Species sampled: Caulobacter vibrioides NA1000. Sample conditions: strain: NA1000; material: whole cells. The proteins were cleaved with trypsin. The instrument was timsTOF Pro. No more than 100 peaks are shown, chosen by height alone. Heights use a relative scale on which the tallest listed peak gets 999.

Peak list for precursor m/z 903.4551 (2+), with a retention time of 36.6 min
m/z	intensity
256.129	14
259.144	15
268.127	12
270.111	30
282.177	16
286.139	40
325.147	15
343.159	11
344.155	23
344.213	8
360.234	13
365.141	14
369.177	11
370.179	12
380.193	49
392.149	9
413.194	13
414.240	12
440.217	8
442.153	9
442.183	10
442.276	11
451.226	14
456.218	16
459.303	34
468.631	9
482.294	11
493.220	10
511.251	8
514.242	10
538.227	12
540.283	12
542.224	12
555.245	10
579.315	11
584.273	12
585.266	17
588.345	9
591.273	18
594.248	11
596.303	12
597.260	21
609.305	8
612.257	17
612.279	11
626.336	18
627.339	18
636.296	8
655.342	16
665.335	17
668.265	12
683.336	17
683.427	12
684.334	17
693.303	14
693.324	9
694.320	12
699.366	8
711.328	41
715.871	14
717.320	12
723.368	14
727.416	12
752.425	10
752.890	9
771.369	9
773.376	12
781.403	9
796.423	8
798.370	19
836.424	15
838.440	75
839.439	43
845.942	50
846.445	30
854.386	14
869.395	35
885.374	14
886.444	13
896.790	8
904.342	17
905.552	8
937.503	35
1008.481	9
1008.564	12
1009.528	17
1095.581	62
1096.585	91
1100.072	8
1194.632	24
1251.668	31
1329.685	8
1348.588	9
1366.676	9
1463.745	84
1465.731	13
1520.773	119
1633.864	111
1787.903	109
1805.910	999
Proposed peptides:
- DGLGPDGVSAVSYEVGKR	confident, 99%
Mods: none
Formula: C77H124N22O28
Calculated mass: 1804.8955 Da
Precursor error: +0.1 ppm
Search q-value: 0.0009
Protein match: NADH-quinone oxidoreductase chain L (nuoL, A0A0H3C8S0)
Location: 637-654
Specificity: one end was not made by the enzyme
Stretches of unproven order: S12-Y13, G16-R18
Marked peaks:
ion	m/z
b3-H2O	268.13
b3	286.14
b4-H2O	325.15
b4	343.16
y3	360.23
internal PDGV	369.18
b5	440.22
y4-NH3	442.28
y4	459.30
b6	555.25
y5	588.35
b7-H2O	594.25
b7	612.26
y12(2+)	626.34
a8	683.34
b8-H2O	693.32
b8	711.33
y14-H2O(2+)	723.37
b9	798.37
y7	838.44
y7 13C	839.44
y17(2+)	845.94
y17(2+) 13C	846.45
b10	869.40
y8	937.50
y10	1095.58
y11	1194.63
y12	1251.67
y13	1366.68
y14	1463.75
y15	1520.77
y16	1633.86
prec	1805.91